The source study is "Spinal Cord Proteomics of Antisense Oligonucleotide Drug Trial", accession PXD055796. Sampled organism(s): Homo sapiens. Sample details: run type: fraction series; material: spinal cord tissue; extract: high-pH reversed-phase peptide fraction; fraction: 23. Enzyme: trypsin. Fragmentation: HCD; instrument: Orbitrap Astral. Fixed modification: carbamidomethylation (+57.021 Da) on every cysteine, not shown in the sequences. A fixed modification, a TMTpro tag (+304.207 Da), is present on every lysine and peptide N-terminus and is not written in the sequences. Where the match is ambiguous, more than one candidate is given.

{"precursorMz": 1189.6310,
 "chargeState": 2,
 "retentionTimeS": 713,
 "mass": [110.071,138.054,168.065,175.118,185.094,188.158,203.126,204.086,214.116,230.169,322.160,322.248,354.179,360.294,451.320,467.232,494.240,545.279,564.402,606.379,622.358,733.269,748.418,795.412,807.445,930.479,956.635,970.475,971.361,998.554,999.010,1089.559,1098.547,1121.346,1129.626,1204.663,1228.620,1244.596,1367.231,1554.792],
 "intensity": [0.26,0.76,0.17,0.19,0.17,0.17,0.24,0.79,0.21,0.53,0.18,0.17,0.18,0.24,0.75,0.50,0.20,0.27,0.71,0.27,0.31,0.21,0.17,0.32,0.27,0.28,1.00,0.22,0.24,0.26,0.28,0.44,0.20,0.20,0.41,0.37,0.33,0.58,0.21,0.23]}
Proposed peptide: SQTSSSSFQYMYLLK (prob. 0.75); or another sequence or form (prob. 0.25)
Ion assignments: 451.32 y_1, 564.40 y_2, 795.41 b_5, 1098.55 b_8-H2O, 1244.60 b_9